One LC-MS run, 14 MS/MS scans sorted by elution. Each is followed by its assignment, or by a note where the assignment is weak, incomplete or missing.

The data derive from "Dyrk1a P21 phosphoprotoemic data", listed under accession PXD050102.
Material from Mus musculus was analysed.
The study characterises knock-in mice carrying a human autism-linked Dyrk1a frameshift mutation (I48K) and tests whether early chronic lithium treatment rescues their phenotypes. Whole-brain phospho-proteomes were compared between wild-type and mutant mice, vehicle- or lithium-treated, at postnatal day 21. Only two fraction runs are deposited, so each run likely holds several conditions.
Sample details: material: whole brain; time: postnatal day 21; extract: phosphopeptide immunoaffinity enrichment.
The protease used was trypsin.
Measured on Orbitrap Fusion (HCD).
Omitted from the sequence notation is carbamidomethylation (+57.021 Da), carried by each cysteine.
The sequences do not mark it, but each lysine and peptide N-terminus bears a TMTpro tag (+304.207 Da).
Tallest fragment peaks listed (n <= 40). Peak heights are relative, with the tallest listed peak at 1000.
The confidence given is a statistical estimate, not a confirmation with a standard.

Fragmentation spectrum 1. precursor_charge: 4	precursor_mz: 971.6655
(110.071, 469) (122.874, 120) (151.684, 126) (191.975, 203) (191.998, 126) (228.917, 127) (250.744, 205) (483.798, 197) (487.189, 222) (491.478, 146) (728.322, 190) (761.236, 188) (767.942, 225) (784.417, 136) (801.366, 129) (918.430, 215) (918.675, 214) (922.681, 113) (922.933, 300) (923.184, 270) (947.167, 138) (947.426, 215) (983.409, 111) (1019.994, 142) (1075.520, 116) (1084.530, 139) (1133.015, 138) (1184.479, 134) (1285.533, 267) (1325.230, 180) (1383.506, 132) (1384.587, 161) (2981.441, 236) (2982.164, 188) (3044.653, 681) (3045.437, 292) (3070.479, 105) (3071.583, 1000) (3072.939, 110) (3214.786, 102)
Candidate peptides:
- NKDQSEQETS[Phospho]DADQHVTSNAS[Phospho]DSESSYR (55%)
- NKDQSEQET[Phospho]SDADQHVTSNAS[Phospho]DSESSYR (20%)
- NKDQS[Phospho]EQETSDADQHVTSNAS[Phospho]DSESSYR (5%)
Precursor neutral mass: 3882.633 Da
Explained peaks (first sequence): 110.071 -> Imm-H | 483.798 -> b3++ | 728.322 -> y6 | 784.417 -> b8++ | 801.366 -> b15+++ | 947.167 -> parent-H3PO4++++ | 983.409 -> y9-H3PO4 | 1019.994 -> b13-H3PO4++ | 1133.015 -> b14++ | 1184.479 -> y11-H3PO4 | 1285.533 -> y12-H3PO4 | 1383.506 -> y12

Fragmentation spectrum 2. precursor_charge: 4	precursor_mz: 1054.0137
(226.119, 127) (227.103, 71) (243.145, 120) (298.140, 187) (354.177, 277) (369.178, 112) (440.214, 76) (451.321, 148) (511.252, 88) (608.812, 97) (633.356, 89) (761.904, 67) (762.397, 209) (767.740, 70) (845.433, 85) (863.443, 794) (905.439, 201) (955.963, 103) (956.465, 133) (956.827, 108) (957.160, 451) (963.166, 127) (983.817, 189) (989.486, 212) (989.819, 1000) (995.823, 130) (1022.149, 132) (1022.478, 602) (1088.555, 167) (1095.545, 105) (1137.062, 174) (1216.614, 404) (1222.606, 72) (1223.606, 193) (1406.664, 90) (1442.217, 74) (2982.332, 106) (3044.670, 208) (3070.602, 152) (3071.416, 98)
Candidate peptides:
- AQEETPQQPEAAAAVTT[Phospho]PVTPAGHSHPETNSNEK (20%)
- AQEETPQQPEAAAAVTTPVT[Phospho]PAGHSHPETNSNEK (20%)
- AQEETPQQPEAAAAVTTPVTPAGHS[Phospho]HPETNSNEK (10%)
- AQEETPQQPEAAAAVT[Phospho]TPVTPAGHSHPETNSNEK (5%)
Precursor neutral mass: 4212.026 Da
Explained peaks (first sequence): 226.119 -> int(PAG) | 298.140 -> int(PEA) | 354.177 -> int(PQQ) | 369.178 -> int(PEAA) | 440.214 -> int(PEAAA) | 451.321 -> y1 | 511.252 -> int(PEAAAA) | 633.356 -> b3 | 762.397 -> b4 | 845.433 -> b5-H2O | 863.443 -> b5 | 1088.555 -> b7 | 1216.614 -> b8

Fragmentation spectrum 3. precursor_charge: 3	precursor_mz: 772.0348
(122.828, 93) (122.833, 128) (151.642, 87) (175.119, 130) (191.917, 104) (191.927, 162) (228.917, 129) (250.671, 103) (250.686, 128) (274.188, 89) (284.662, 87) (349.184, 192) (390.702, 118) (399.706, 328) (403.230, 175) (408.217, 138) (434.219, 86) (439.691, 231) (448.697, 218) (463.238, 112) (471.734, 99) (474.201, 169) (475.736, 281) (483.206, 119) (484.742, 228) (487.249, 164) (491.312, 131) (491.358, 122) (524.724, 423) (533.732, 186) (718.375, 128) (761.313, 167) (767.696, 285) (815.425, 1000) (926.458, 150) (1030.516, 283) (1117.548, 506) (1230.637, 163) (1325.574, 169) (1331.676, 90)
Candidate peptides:
- GHS[Phospho]ETSTLSSQPSIDEVR (99%)
Molecular formula: C86[13C]7H154N25[15N]2O39P
Calculated mass: 2313.0810 Da
Precursor mass error: +0.7 ppm
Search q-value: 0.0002
Precursor neutral mass: 2313.083 Da
Explained peaks: 175.119 -> y1 | 274.188 -> y2 | 284.662 -> b3-H3PO4++ | 349.184 -> b4-H3PO4++ | 399.706 -> b5-H3PO4++ | 403.230 -> y3 | 408.217 -> y7++ | 439.691 -> b5-H2O++ | 448.697 -> b5++ | 463.238 -> y8-H2O++ | 483.206 -> b6-H2O++ | 533.732 -> b7-H2O++ | 718.375 -> y6 | 815.425 -> y7 | 926.458 -> y8-NH3 | 1030.516 -> y9 | 1117.548 -> y10 | 1230.637 -> y11 | 1331.676 -> y12

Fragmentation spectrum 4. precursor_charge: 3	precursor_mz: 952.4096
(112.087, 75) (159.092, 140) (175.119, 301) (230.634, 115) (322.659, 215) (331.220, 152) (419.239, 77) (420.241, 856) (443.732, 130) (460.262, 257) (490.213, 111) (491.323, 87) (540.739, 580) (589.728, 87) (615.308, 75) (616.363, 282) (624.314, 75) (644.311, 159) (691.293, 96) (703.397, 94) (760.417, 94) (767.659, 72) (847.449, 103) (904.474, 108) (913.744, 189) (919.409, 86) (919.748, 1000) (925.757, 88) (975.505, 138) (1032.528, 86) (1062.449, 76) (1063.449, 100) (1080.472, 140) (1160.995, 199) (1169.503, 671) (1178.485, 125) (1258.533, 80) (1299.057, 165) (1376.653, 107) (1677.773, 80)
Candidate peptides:
- DPVSGSGAGNTEWDTGYDS[Phospho]DERR (99%)
Molecular formula: C108[13C]7H173N32[15N]2O49P
Calculated mass: 2854.2004 Da
Precursor mass error: +2.3 ppm
Species: Mus musculus
Precursor neutral mass: 2854.207 Da
Explained peaks: 112.087 -> Imm-R-NH3 | 159.092 -> Imm-W | 175.119 -> y1 | 230.634 -> y3++ | 322.659 -> y5-H3PO4++ | 331.220 -> y2 | 420.241 -> b1 | 460.262 -> y3 | 490.213 -> y8-H3PO4++ | 540.739 -> y9-H3PO4++ | 589.728 -> y9++ | 616.363 -> b3 | 644.311 -> y5-H3PO4 | 691.293 -> y11-H3PO4++ | 703.397 -> b4 | 760.417 -> b5 | 847.449 -> b6 | 904.474 -> b7 | 919.748 -> parent-H3PO4+++ | 975.505 -> b8 | 1032.528 -> b9 | 1080.472 -> y9-H3PO4 | 1169.503 -> y22-H3PO4++ | 1376.653 -> b12 | 1677.773 -> b14

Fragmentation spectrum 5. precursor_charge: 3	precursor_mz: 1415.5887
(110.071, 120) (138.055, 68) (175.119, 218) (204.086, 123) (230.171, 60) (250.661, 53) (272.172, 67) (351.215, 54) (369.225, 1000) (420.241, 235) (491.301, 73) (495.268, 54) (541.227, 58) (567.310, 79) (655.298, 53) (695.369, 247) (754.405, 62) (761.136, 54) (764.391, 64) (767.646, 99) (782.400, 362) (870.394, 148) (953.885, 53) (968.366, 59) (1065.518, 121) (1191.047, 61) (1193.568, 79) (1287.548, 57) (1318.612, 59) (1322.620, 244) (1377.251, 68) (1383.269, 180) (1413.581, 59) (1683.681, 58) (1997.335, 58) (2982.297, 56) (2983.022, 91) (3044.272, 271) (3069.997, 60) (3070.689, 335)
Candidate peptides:
- DFQSPGEQEPLSSEENYHSSCFSQSDSQCGS[Phospho]PPR (90%)
Molecular formula: C166[13C]7H256N47[15N]2O70PS2
Calculated mass: 4243.7333 Da
Precursor mass error: +2.6 ppm
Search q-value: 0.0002
Species: Mus musculus
Precursor neutral mass: 4243.744 Da
Explained peaks: 110.071 -> Imm-H | 175.119 -> y1 | 272.172 -> y2 | 351.215 -> y3-H2O | 369.225 -> y3 | 420.241 -> b1 | 495.268 -> y5-H3PO4 | 541.227 -> int(PGEQE) | 567.310 -> b2 | 655.298 -> y6-H3PO4 | 695.369 -> b3 | 754.405 -> a4 | 764.391 -> b4-H2O | 782.400 -> b4 | 870.394 -> y8-H3PO4 | 968.366 -> y8 | 1065.518 -> b7 | 1193.568 -> b8 | 1287.548 -> y12-H3PO4 | 1322.620 -> b9

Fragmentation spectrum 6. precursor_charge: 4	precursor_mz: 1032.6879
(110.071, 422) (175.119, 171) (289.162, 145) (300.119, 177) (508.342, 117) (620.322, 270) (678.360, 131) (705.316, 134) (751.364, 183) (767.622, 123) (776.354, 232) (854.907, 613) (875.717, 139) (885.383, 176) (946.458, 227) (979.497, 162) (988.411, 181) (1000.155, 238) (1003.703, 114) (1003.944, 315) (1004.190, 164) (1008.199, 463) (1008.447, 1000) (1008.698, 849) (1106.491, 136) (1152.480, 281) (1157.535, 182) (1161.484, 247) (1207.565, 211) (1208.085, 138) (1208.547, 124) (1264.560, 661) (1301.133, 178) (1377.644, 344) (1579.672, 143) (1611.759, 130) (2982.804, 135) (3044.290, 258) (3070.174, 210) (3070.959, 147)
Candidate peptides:
- AEDMLS[Phospho]EDTDADHGSDTGTSPPHLGTCGLATGEENR (65%)
- AEDMLSEDT[Phospho]DADHGSDTGTSPPHLGTCGLATGEENR (15%)
Species: Mus musculus
Precursor neutral mass: 4126.722 Da
Explained peaks (first sequence): 110.071 -> Imm-H | 175.119 -> y1 | 289.162 -> y2 | 620.322 -> b3 | 705.316 -> y6 | 751.364 -> b4 | 776.354 -> y7 | 854.907 -> y16++ | 946.458 -> y9 | 988.411 -> b16-H3PO4++ | 1008.199 -> parent-H3PO4++++ | 1008.447 -> parent-H3PO4++++ isotope | 1008.698 -> parent-H3PO4++++ 2nd isotope | 1106.491 -> y10 | 1161.484 -> b20-H3PO4++ | 1264.560 -> y12 | 1377.644 -> y13 | 1579.672 -> b12-H3PO4 | 1611.759 -> y15

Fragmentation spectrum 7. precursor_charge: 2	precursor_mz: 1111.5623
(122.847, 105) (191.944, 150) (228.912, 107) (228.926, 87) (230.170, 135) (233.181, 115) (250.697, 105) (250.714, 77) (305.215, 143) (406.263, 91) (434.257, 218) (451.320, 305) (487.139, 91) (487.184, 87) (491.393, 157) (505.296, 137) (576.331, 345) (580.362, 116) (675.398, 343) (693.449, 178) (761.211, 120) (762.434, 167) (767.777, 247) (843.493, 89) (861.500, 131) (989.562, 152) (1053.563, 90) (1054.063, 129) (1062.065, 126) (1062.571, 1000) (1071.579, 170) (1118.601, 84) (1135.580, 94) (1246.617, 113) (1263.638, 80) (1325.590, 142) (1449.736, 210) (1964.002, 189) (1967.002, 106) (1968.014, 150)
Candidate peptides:
- EAAVSVQEES[Phospho]DLEK (99%)
Molecular formula: C79[13C]14H155N18[15N]4O37P
Calculated mass: 2221.1012 Da
Precursor mass error: +4.0 ppm
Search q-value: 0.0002
Species: Mus musculus
Precursor neutral mass: 2221.110 Da
Explained peaks: 305.215 -> tag ion | 406.263 -> a1 | 434.257 -> b1 | 451.320 -> y1 | 505.296 -> b2 | 576.331 -> b3 | 580.362 -> y2 | 675.398 -> b4 | 693.449 -> y3 | 762.434 -> b5 | 843.493 -> b6-H2O | 861.500 -> b6 | 989.562 -> b7 | 1062.571 -> parent-H3PO4++ | 1118.601 -> b8 | 1135.580 -> y7-H3PO4 | 1263.638 -> y8-H3PO4 | 1449.736 -> y10-H3PO4

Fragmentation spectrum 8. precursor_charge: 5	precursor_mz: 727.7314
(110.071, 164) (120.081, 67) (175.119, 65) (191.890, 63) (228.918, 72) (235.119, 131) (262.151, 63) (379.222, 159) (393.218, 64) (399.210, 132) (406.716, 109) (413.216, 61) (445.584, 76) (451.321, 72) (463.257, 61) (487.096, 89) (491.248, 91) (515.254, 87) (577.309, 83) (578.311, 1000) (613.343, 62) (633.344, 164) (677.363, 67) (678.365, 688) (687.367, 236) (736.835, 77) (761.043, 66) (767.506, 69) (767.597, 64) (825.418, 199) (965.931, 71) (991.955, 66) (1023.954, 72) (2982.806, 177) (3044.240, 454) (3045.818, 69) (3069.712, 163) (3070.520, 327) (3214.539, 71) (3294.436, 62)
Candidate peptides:
- ASDPHLGTLS[Phospho]PEDSELETHDM[Oxidation]FPDTIHSR (75%)
- ASDPHLGT[Phospho]LSPEDSELETHDM[Oxidation]FPDTIHSR (15%)
Species: Mus musculus
Precursor neutral mass: 3633.621 Da
Explained peaks (first sequence): 110.071 -> Imm-H | 120.081 -> Imm-F | 175.119 -> y1 | 262.151 -> y2 | 399.210 -> y3 | 406.716 -> b5++ | 413.216 -> y7++ | 463.257 -> b6++ | 578.311 -> b3 | 613.343 -> y5 | 633.344 -> b10-H3PO4++ | 736.835 -> y12++ | 825.418 -> y7 | 965.931 -> y16++

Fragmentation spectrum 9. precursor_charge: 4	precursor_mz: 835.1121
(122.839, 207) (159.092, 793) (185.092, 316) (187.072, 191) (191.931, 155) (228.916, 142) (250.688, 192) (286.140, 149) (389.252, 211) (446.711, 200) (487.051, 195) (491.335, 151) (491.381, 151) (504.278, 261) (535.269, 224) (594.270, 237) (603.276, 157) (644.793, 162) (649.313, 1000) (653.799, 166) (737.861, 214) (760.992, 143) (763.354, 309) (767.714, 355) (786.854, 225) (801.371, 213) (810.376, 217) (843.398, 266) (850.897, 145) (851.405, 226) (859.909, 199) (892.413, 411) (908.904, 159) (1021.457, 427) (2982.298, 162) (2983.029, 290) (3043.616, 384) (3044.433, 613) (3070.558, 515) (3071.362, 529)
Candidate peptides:
- DDNWGETT[Phospho]TVVTGTSEHS[Phospho]ISHDDLTR (15%)
- DDNWGETTTVVTGTS[Phospho]EHS[Phospho]ISHDDLTR (10%)
- DDNWGET[Phospho]TTVVTGTSEHS[Phospho]ISHDDLTR (10%)
- DDNWGETT[Phospho]TVVTGTS[Phospho]EHSISHDDLTR (10%)
Precursor neutral mass: 3336.419 Da
Explained peaks (first sequence): 159.092 -> Imm-W | 389.252 -> y3 | 504.278 -> y4 | 535.269 -> b2 | 649.313 -> b3 | 843.398 -> y7 | 892.413 -> b5 | 908.904 -> y16-H2O++ | 1021.457 -> b6

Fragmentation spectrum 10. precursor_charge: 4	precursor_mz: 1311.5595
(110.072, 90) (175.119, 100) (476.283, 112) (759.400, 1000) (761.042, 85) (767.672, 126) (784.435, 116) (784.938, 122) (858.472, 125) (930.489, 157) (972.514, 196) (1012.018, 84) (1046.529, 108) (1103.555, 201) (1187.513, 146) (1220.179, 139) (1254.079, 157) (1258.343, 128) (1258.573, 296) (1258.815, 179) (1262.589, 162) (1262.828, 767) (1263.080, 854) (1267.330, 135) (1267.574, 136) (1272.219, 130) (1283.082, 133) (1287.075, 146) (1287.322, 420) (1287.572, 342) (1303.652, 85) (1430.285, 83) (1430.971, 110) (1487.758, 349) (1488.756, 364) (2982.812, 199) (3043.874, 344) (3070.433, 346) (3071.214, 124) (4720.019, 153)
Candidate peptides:
- RGEKEETEYEYS[Phospho]GS[Phospho]EEEDDSHGEEGEPSSIMNVPGESTLR (40%)
- RGEKEETEYEYS[Phospho]GSEEEDDS[Phospho]HGEEGEPSSIMNVPGESTLR (40%)
- RGEKEETEYEYSGS[Phospho]EEEDDS[Phospho]HGEEGEPSSIMNVPGESTLR (5%)
Species: Mus musculus
Precursor neutral mass: 5242.209 Da
Explained peaks (first sequence): 110.072 -> Imm-H | 175.119 -> y1 | 476.283 -> y4 | 759.400 -> y7 | 784.435 -> b8++ | 784.938 -> b8++ isotope | 858.472 -> y8 | 930.489 -> b10++ | 972.514 -> y9 | 1012.018 -> b11++ | 1046.529 -> b12-H3PO4++ | 1103.555 -> y10 | 1287.075 -> parent-H3PO4++++ | 1287.322 -> parent-H3PO4++++ isotope | 1287.572 -> b16-H3PO4++ | 1487.758 -> y14 | 1488.756 -> y14 isotope

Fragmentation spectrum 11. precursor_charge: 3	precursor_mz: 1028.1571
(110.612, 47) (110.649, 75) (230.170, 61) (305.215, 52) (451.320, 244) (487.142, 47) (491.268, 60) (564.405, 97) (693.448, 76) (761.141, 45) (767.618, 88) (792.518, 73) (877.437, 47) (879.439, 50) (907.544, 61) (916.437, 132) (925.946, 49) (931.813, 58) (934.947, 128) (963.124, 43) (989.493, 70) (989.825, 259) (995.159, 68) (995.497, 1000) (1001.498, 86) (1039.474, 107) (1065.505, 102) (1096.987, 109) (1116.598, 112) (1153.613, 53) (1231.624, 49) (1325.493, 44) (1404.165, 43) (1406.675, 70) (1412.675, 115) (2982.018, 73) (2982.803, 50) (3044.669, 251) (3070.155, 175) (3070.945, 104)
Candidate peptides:
- RES[Phospho]VVSGDDRAEEDMDDVLEK (50%)
- RESVVS[Phospho]GDDRAEEDMDDVLEK (40%)
Species: Mus musculus
Precursor neutral mass: 3081.449 Da
Explained peaks (first sequence): 305.215 -> tag ion | 451.320 -> y1 | 693.448 -> y3 | 792.518 -> y4 | 877.437 -> y12++ | 907.544 -> y5 | 916.437 -> b14-H3PO4++ | 925.946 -> y13-H2O++ | 934.947 -> y13++ | 995.497 -> parent-H3PO4+++ | 1039.474 -> b16-H3PO4++ | 1096.987 -> b17-H3PO4++ | 1116.598 -> b8-H3PO4 | 1153.613 -> y7 | 1231.624 -> b9-H3PO4

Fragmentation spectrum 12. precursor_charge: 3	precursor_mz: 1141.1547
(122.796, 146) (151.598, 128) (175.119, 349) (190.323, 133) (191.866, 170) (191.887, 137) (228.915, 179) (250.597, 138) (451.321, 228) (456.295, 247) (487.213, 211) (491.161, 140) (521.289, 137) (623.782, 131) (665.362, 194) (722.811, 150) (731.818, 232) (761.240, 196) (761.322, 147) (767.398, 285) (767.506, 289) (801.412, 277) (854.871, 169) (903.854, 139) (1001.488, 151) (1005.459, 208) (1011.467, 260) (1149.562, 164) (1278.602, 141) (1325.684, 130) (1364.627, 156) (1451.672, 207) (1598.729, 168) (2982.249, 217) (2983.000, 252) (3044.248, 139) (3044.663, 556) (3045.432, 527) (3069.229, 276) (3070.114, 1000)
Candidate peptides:
- TDSTHS[Phospho]SNESEYTFSSEFAETEDIAPR (25%)
- TDST[Phospho]HSSNESEYTFSSEFAETEDIAPR (15%)
- TDSTHSSNES[Phospho]EYTFSSEFAETEDIAPR (15%)
- TDS[Phospho]THSSNESEYTFSSEFAETEDIAPR (15%)
Precursor neutral mass: 3420.442 Da
Explained peaks (first sequence): 175.119 -> y1 | 456.295 -> y4 | 521.289 -> b2 | 801.412 -> y7 | 903.854 -> b13-NH3++ | 1001.488 -> y9 | 1364.627 -> y12 | 1451.672 -> y13 | 1598.729 -> y14

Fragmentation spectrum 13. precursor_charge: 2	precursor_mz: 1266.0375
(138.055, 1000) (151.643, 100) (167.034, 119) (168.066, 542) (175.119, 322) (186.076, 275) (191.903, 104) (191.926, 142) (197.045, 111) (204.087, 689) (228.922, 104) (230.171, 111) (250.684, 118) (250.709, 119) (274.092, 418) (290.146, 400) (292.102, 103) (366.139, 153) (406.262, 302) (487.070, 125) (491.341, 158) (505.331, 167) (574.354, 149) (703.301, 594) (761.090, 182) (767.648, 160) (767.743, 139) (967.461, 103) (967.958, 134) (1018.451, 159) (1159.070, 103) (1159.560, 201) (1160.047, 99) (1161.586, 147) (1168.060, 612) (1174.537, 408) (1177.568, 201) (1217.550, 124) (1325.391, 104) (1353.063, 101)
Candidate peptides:
- TVS[Phospho]QQS[Phospho]FDGVSLDSGGPDDR (90%)
Molecular formula: C92[13C]7H158N26[15N]2O45P2
Calculated mass: 2530.0587 Da
Precursor mass error: +0.7 ppm
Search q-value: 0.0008
Species: Mus musculus
Precursor neutral mass: 2530.060 Da
Explained peaks: 175.119 -> y1 | 290.146 -> y2 | 406.262 -> b1 | 505.331 -> b2 | 574.354 -> b3-H3PO4 | 703.301 -> y7 | 1018.451 -> y10 | 1174.537 -> y12

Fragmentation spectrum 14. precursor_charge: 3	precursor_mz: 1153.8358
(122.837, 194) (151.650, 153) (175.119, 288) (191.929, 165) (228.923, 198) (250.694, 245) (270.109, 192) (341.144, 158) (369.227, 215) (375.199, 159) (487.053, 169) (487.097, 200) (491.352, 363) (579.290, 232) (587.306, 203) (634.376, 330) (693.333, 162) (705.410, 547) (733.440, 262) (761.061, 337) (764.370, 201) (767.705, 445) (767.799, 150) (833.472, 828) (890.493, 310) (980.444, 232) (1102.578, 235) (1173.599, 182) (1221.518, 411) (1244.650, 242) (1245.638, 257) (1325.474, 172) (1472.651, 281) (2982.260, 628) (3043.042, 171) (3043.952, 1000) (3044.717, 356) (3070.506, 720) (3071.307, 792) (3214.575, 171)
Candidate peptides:
- ESLAQGPDAATADELS[Phospho]SLGS[Phospho]DSEANGFAER (40%)
- ESLAQGPDAATADELSS[Phospho]LGS[Phospho]DSEANGFAER (30%)
- ESLAQGPDAAT[Phospho]ADELSSLGS[Phospho]DSEANGFAER (10%)
Species: Mus musculus
Precursor neutral mass: 3458.486 Da
Explained peaks (first sequence): 175.119 -> y1 | 270.109 -> int(GPD) | 341.144 -> int(GPDA) | 375.199 -> y3 | 579.290 -> y5 | 634.376 -> b3 | 693.333 -> y6 | 705.410 -> b4 | 764.370 -> y7 | 833.472 -> b5 | 890.493 -> b6 | 980.444 -> y9 | 1102.578 -> b8 | 1173.599 -> b9 | 1221.518 -> y12-H3PO4 | 1244.650 -> b10